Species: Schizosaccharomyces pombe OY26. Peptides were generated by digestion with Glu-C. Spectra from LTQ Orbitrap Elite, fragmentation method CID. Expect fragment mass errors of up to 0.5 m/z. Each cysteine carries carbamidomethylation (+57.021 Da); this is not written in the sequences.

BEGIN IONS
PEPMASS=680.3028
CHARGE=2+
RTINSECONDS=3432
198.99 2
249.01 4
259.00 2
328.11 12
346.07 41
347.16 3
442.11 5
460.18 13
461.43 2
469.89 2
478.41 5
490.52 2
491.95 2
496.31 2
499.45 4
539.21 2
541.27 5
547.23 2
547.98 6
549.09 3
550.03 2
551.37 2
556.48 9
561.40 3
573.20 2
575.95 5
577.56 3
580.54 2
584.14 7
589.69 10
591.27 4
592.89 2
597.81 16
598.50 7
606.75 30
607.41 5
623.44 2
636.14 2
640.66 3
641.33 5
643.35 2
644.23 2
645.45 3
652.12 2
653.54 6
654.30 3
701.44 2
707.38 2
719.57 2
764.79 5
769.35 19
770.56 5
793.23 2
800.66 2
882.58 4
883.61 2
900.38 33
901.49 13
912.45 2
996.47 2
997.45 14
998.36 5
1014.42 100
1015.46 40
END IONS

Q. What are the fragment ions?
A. {"249.01": "y_2", "328.11": "y_3-18", "346.07": "y_3", "460.18": "y_4 or b_4-18", "556.48": "b_9^2", "573.20": "y_5-18", "591.27": "y_5", "597.81": "b_10-18^2", "606.75": "b_10^2", "641.33": "b_5", "769.35": "b_6", "900.38": "b_7", "901.49": "b_7+i", "996.47": "b_8-18", "997.45": "b_8-17", "998.36": "b_8-17+i", "1014.42": "b_8", "1015.46": "b_8+i"}

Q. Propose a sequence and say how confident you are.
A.
* GYTRYQMNPTE [99%]

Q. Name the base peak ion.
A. m/z 1014.42 is labelled b_8, which refers to the first 8 residues (GYTRYQMN), charge 1+.

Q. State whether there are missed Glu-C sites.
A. No missed cleavages.